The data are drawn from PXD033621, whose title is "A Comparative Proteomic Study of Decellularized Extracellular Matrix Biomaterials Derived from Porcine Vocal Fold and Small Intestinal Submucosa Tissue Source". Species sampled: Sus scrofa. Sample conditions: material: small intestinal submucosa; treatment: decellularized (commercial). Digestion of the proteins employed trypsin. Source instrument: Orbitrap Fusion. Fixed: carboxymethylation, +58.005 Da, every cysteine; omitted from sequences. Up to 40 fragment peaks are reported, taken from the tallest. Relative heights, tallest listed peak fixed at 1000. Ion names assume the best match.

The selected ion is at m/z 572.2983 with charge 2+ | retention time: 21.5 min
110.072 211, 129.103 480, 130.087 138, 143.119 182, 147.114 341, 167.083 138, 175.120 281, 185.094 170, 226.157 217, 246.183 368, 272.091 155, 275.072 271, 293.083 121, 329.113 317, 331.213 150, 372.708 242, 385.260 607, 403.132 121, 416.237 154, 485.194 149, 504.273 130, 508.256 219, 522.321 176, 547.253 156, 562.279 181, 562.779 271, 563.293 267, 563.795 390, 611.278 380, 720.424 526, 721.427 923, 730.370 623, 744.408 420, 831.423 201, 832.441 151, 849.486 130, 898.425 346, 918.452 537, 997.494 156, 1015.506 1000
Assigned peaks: 1015.51 y9, 730.37 y6, 918.45 y8, 129.10 y1-H2O, 563.80 parent-NH3++, 246.18 y2, 898.43 b8, 147.11 y1, 508.26 y9++, 226.16 b2, 831.42 y7, 185.09 int(PS), 997.49 b9, 485.19 int(PEEE), 167.08 int(PS-H2O), 130.09 y1-NH3, 504.27 y4
Putative peptide: KPSTPEEEVK (0.99)
PTMs: none
Theoretical neutral mass: 1142.5819 Da
Precursor error: +0.1 ppm
Observed mass: 1142.582 Da
Specificity: one end was not made by the enzyme
Stretches of unproven order: P5-E6